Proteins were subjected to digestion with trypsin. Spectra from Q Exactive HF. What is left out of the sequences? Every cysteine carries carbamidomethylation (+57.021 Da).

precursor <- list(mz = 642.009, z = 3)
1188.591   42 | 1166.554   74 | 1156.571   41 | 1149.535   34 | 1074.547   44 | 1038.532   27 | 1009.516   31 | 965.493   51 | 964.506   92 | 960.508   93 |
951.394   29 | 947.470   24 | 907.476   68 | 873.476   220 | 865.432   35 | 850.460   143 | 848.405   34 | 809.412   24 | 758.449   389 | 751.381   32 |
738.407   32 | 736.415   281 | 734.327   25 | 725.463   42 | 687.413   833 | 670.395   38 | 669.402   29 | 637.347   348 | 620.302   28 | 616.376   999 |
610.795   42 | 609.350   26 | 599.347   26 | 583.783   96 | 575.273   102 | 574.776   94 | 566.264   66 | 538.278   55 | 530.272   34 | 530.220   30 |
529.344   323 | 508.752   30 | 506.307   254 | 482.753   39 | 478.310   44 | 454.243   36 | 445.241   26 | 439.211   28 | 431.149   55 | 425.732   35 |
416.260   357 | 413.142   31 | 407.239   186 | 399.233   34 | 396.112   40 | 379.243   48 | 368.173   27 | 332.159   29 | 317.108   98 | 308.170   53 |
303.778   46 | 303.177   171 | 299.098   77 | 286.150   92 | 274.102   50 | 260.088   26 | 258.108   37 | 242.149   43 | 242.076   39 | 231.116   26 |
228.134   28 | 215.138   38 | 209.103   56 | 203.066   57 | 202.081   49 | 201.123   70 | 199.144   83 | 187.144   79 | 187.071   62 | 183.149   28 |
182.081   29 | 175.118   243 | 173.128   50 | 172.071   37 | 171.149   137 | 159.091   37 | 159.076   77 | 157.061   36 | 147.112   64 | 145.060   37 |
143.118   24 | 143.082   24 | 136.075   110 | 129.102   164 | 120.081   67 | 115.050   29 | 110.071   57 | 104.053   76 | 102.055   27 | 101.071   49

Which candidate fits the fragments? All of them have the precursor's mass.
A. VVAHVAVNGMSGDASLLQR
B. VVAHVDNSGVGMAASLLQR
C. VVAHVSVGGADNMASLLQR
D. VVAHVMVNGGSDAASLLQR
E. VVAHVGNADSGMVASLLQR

It is D, VVAHVMVNGGSDAASLLQR. Matched b and y fragment ions: 9 for A, 12 for B, 9 for C, 24 for D and 9 for E.

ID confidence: high, 99%
Peak identities:
101.071 → imm. Q
104.053 → imm. M
110.071 → imm. H
115.050 → GG internal
143.082 → AA internal
145.060 → GS internal
159.076 → AS internal
171.149 → a2
172.071 → NG internal
173.128 → SL-CO internal
175.118 → y1
187.071 → DA internal
199.144 → b2
201.123 → SL internal
202.081 → GGS internal
203.066 → SD internal
209.103 → AH internal
231.116 → VM internal
242.076 → GSD-H2O internal
242.149 → LQ internal
258.108 → DAA internal
260.088 → GSD internal
274.102 → SDA internal
286.150 → y2-NH3
303.177 → y2
308.170 → VAH internal
317.108 → GGSD internal
368.173 → HVM internal
379.243 → a4
399.233 → y3-NH3
407.239 → b4
416.260 → y3
425.732 → b8++
439.211 → AHVM internal
445.241 → b9-H2O++
454.243 → b9++
478.310 → a5
482.753 → b10++
506.307 → b5
529.344 → y4
574.776 → b12-H2O++
575.273 → b12-NH3++
583.783 → b12++
599.347 → y5-NH3
609.350 → a6
616.376 → y5
637.347 → b6
669.402 → y6-H2O
687.413 → y6
736.415 → b7
758.449 → y7
850.460 → b8
873.476 → y8
907.476 → b9
947.470 → b10-NH3
960.508 → y9
964.506 → b10
1074.547 → y11
1149.535 → b12-NH3
1166.554 → b12
1188.591 → y12